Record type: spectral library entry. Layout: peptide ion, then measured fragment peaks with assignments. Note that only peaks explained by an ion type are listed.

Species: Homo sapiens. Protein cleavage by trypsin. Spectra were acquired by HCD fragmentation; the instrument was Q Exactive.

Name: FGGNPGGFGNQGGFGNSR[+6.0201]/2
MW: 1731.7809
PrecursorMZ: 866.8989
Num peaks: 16
120.081 29 immonium F
205.097 17 b2
376.162 25 b4
439.239 19 y4
513.208 30 b6-NH3
570.234 20 b7-NH3
643.324 20 y6
670.805 18 y14-NH3²⁺
679.324 100 y14²⁺
700.340 32 y7
828.393 19 y8
999.463 66 y10
1146.534 38 y11
1203.553 27 y12
1260.566 51 y13
1357.626 91 y14
Posterior probability: 99%